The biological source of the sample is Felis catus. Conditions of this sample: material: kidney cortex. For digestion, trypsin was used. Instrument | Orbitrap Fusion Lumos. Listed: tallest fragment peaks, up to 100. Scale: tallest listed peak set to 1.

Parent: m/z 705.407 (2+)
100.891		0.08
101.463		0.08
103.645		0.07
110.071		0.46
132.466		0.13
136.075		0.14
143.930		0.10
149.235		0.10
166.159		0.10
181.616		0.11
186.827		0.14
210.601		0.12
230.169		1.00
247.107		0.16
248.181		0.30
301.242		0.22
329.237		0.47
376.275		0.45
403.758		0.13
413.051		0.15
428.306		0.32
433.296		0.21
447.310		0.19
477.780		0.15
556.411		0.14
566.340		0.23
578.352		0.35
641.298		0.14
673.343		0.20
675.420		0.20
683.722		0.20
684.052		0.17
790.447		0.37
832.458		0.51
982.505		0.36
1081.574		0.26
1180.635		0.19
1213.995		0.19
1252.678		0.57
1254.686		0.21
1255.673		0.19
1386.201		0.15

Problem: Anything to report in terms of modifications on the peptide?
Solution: Yes, it carries a TMT 6/10/11-plex tag on the N-terminus and a TMT 6/10/11-plex tag on K9.

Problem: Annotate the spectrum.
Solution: 376.275 [y1], 447.310 [y2], 578.352 [y3], 982.505 [y7], 1081.574 [y8], 329.237 [b1], 428.306 [b2], 832.458 [b6], 301.242 [a1], 230.169 [intact tag]

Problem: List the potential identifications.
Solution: (tmt)-VVTSTDMAK(tmt), 99%

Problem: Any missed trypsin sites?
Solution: No missed sites.

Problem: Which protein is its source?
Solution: Chloride channel protein (LOC101084978, A0ABI8ANA9), residues 570 to 578.

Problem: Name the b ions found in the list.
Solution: b1, b2 and b6.

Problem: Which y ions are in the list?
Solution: y1, y2, y3, y7 and y8.